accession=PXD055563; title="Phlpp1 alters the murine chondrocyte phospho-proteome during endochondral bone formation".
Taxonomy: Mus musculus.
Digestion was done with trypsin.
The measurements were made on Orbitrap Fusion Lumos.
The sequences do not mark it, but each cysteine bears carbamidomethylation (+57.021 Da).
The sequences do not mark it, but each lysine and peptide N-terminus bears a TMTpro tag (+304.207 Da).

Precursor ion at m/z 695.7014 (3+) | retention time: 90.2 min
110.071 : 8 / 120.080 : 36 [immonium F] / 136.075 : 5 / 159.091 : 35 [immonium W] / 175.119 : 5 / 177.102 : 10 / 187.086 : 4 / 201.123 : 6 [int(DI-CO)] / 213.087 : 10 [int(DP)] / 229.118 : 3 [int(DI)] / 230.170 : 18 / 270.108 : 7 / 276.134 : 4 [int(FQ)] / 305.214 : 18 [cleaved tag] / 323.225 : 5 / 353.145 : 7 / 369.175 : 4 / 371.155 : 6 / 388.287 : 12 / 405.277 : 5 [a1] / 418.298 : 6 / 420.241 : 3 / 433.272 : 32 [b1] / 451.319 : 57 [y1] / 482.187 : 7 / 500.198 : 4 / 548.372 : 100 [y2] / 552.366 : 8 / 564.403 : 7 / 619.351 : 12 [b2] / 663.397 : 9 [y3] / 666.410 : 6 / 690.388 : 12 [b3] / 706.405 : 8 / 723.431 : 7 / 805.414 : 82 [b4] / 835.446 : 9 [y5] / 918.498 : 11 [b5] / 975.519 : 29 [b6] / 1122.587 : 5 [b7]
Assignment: QWADIGFQGDDPK, probability 99%
Mods: only the fixed ones | Error: -0.0 ppm | Bonds covered: 11 of 12 | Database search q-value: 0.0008 | Order not fixed by the main ion series: G9-D10